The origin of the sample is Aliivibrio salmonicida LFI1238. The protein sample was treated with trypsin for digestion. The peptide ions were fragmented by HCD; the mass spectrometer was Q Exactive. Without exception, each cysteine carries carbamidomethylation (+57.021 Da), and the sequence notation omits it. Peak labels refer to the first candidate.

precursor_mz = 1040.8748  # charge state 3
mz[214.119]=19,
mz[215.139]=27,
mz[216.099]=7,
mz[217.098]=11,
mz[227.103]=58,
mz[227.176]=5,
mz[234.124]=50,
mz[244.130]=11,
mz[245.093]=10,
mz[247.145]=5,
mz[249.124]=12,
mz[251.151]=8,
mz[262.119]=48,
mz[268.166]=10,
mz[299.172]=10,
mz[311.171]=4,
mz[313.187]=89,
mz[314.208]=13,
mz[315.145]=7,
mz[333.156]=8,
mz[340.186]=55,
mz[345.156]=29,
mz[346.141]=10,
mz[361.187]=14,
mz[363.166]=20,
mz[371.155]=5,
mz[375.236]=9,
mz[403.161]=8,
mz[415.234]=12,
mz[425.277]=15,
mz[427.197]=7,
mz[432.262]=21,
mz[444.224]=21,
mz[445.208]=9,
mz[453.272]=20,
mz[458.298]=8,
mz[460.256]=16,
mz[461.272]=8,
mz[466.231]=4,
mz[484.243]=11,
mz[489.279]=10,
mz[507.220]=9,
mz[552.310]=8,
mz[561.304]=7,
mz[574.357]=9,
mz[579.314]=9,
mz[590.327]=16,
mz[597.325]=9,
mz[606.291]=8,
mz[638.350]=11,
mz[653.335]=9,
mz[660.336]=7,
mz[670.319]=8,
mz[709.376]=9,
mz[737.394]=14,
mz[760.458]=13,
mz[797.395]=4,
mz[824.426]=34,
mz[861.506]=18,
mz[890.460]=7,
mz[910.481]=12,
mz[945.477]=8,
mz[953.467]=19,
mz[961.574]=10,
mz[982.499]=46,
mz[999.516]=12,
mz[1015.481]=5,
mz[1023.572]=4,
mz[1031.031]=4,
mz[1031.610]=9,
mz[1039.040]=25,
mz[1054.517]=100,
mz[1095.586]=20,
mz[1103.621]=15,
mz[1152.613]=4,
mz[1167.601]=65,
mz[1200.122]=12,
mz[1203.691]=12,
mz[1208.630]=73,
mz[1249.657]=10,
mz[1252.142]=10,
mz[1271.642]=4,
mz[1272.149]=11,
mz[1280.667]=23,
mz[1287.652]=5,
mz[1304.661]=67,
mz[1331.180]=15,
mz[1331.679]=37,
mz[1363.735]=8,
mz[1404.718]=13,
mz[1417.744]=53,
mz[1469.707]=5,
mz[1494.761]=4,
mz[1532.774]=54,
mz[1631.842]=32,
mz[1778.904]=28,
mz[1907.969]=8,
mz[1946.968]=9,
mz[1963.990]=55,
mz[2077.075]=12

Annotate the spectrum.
[(1054.517, "y9+"), (313.187, "b3+"), (1208.630, "y21++"), (1304.661, "y11+"), (1167.601, "y10+"), (227.103, "internal-PE"), (340.186, "internal-PEL"), (1963.990, "y17+"), (1532.774, "y13+"), (1417.744, "y12+"), (234.124, "internal-NF-CO"), (262.119, "internal-NF"), (982.499, "y17++"), (1331.679, "y24++ M+1"), (824.426, "y7+"), (1631.842, "y14+"), (345.156, "internal-NFT-H2O"), (1778.904, "y15+"), (215.139, "internal-IT"), (1039.040, "y18++"), (1280.667, "y23++"), (432.262, "a4+"), (363.166, "internal-NFT"), (1095.586, "y19++"), (453.272, "internal-PELI"), (953.467, "y8+"), (214.119, "internal-VN"), (460.256, "b4+"), (590.327, "y5+"), (1331.180, "y24++"), (361.187, "internal-VNF"), (737.394, "y6+"), (1404.718, "y25++"), (2077.075, "y18+"), (249.124, "internal-FT"), (1200.122, "y21-NH3++"), (638.350, "internal-PELIGQ"), (1272.149, "y23-NH3++"), (489.279, "y4+"), (299.172, "internal-IGQ"), (1252.142, "y22++"), (375.236, "y3+"), (1946.968, "y17-NH3+"), (709.376, "y12++"), (945.477, "y16-NH3++"), (251.151, "internal-LH"), (333.156, "internal-GQF"), (216.099, "internal-TN"), (561.304, "b5+"), (227.176, "internal-LI"), (371.155, "internal-GSPE"), (247.145, "internal-FV"), (1271.642, "y23-H2O++")]

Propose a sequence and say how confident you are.
VVNFTGSPELIGQFVDLHITESFTNSLR
Probability: 98%
Not ruled out: nothing close

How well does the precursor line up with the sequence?
The computed m/z is 1040.8715; the error is therefore +3.1 ppm.